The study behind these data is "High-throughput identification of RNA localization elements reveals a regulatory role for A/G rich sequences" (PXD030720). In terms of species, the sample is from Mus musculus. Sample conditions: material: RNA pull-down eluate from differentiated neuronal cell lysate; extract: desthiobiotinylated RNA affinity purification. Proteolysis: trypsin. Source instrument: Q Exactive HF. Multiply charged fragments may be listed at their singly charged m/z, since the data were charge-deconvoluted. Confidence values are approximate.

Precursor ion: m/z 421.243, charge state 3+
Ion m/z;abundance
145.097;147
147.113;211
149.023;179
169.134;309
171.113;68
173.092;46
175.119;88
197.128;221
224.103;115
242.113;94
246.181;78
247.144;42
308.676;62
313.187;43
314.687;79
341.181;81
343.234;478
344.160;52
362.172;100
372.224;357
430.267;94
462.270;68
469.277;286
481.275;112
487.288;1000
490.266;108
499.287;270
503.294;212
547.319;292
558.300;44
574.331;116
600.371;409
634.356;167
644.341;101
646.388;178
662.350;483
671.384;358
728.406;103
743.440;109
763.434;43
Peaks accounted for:
mz,ion
147.113,y(1)+
246.181,y(2)+
343.234,y(3)+
430.267,y(4)+
487.288,y(5)+
600.371,y(6)+
763.434,y(7)+
481.275,y(9)++
173.092,b(2)+
499.287,b(5)+
662.350,b(6)+
469.277,y(5)-H2O+
644.341,b(6)-H2O+
145.097,a(2)+
634.356,a(6)+
169.134,int(PV-CO)
171.113,int(LG)
197.128,int(PV)
224.103,int(GSP-H2O)
242.113,int(GSP)
341.181,int(GSPV)
344.160,int(PTY-H2O)
362.172,int(PTY)
490.266,int(KPTY)
Best match: TAKPTYLGSPVK
Assignment confidence: secure, 99%
Modified residues: none
Matched intensity: 69%
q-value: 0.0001
Source protein: MAP7 domain-containing protein 2 (Map7d2, A2AG50)
Species: Mus musculus
Neutral mass: 1260.707 Da